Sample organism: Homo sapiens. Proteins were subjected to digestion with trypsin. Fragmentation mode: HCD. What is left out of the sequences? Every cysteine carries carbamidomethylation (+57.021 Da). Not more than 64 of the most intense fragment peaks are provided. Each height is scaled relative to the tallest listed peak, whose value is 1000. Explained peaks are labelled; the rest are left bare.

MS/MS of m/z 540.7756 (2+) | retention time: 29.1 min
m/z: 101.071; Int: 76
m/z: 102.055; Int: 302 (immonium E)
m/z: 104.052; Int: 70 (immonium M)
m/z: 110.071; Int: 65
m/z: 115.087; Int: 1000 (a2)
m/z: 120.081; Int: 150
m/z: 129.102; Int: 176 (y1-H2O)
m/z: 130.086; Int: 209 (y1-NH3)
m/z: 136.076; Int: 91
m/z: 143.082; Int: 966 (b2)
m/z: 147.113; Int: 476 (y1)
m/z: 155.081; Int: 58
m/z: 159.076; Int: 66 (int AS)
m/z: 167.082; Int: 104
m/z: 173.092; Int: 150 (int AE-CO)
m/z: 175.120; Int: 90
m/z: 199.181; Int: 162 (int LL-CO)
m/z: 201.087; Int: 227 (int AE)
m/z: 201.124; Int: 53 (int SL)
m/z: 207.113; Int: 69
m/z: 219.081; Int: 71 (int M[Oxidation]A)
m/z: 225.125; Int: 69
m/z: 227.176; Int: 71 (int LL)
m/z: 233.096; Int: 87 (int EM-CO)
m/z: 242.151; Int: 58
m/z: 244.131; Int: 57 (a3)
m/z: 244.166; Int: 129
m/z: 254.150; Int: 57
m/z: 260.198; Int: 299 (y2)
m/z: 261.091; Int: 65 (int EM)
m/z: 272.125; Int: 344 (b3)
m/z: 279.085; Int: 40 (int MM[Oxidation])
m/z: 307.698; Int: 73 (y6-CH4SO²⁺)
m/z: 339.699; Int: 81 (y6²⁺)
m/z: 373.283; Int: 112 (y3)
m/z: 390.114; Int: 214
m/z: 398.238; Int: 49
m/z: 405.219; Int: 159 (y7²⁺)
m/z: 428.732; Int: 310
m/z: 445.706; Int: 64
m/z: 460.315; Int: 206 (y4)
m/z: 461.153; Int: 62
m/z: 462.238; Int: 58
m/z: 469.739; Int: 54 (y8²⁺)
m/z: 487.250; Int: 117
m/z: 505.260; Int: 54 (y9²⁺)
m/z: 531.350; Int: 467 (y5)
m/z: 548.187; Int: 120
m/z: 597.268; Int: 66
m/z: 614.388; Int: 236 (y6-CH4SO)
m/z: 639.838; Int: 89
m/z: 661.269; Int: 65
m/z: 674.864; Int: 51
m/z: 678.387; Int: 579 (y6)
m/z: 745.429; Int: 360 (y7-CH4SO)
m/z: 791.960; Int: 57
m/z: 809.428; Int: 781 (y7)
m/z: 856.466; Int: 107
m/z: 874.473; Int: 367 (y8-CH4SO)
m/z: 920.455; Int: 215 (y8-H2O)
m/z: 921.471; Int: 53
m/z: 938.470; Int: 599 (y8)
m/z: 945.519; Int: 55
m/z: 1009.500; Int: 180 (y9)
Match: AAEMM[Oxidation]ASLLK
Estimated confidence: confident
Close rivals: n/a
Mods: oxidation on M5
Chemical formula: C45H81N11O15S2
Calculated mass: 1079.5355 Da
Explained intensity: 79%
Cleavages seen: 9 of 9
Protein: Kinesin-1 heavy chain (KIF5B, P33176)
Residues: 551-560
Protein's organism: Homo sapiens
Order not shown by the fragments: none